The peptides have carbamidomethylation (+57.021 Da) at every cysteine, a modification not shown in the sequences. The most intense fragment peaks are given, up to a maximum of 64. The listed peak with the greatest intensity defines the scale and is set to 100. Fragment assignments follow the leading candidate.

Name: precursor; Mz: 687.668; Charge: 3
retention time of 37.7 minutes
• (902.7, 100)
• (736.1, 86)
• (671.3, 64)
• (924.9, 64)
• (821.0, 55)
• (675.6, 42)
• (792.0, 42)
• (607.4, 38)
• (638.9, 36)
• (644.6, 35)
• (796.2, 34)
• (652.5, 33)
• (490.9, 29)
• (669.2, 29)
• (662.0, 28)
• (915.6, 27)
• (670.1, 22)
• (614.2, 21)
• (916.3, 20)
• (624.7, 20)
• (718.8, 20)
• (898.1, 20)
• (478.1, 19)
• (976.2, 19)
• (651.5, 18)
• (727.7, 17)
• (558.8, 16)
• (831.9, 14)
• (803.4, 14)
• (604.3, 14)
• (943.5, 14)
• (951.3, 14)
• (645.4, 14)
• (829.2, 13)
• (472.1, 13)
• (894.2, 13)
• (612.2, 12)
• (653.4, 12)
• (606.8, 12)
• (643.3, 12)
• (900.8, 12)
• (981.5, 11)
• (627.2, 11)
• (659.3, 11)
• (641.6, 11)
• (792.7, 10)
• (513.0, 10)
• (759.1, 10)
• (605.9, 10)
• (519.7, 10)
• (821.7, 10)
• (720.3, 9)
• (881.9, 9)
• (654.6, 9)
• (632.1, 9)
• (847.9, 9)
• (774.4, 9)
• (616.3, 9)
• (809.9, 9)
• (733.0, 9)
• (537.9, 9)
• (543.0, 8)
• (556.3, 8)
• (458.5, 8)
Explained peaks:
m/z 478.1: y4
m/z 720.3: y6 +IE
m/z 924.9: y16++
m/z 981.5: y17++ +L
m/z 671.3: b12++
m/z 792.7: b14++ +IE
m/z 821.0: b15++ +G
m/z 607.4: y5 or y11++
Leading candidate: VLDNKM(ox)MFDGSSIEGFVR - 0.50; else VLDNKMM(ox)FDGSSIEGFVR - 0.45
Positional isomers that this scan does not fully resolve.
Protein: Glutamine synthetase (C8U37_111101, A0A2T5IJL2) | Position in protein: 45-62 | Species: Trichococcus patagoniensis | Neutral mass: 2059.982 Da

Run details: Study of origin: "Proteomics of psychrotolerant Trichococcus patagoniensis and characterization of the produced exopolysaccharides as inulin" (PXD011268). Biological source: Trichococcus patagoniensis. Sample details: strain: DSM 18806T; material: cells; treatment: growth at 30 °C; extract: French press lysate, in-gel tryptic digest; fraction: gel slice b. Proteolytic enzyme: trypsin. Instrument used: LTQ Orbitrap. Fragmentation used: CID. Fragment masses are of low resolution, good to about 0.5 m/z.